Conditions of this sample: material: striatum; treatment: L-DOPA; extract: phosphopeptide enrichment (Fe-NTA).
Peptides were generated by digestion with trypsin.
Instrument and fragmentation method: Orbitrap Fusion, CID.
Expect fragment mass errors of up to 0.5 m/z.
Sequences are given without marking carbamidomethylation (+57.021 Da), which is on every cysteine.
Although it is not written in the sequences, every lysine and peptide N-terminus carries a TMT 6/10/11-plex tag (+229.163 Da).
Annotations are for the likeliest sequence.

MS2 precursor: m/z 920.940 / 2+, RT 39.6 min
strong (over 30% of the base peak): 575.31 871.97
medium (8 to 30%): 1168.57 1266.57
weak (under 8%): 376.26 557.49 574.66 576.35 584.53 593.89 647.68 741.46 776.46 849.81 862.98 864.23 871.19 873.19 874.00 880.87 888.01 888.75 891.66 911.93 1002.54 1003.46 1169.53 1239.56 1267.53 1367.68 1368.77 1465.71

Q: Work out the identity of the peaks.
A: {"y1": 376.26, "y4": 776.46, "y6": 1002.54, "y8": 1266.57, "b3": 575.31, "y8-H3PO4": 1168.57, "b5-H3PO4": 741.46, "b10-H3PO4": 1367.68, "parent-H3PO4++": 871.97, "b3 iso1": 576.35, "y6 iso1": 1003.46, "y8 iso1": 1267.53, "b10-H3PO4 iso1": 1368.77}

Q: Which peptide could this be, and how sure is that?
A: ETDPS(+79.97)PEERDK 99%

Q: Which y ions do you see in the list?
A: y1, y4, y6 and y8.

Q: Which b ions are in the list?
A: b3.